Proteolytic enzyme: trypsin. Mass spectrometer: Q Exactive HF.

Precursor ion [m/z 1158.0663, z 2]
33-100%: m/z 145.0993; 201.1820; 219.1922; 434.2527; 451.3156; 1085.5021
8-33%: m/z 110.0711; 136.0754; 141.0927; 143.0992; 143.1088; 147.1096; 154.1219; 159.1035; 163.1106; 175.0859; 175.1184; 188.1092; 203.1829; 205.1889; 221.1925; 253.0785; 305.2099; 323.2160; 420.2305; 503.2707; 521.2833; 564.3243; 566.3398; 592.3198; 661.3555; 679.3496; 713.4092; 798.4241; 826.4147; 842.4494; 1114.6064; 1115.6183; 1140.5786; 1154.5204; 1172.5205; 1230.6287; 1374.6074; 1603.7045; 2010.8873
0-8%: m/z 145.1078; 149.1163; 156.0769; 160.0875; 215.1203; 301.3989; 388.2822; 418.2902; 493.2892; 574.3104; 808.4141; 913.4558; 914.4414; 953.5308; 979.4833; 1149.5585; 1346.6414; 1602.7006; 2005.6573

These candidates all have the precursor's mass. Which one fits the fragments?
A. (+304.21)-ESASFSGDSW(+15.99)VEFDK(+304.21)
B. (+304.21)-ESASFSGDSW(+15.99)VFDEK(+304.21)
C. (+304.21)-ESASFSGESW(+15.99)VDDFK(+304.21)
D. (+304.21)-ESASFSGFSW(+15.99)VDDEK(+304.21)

(+304.21)-ESASFSGDSW(+15.99)VEFDK(+304.21), option A. Totals of matched b and y ions: 15 for A, 12 for B, 9 for C and 7 for D.

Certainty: high
Assignments:
451.3156	y1
566.3398	y2
713.4092	y3
842.4494	y4
1230.6287	y7
434.2527	b1
521.2833	b2
592.3198	b3
679.3496	b4
826.4147	b5
913.4558	b6
1085.5021	b8
1172.5205	b9
1374.6074	b10
1602.7006	b12
503.2707	b2-H2O
574.3104	b3-H2O
808.4141	b5-H2O
1154.5204	b9-H2O
493.2892	a2
564.3243	a3
798.4241	a5
1149.5585	prec-NH3^2
305.2099	tag ion
1603.7045	b12 13C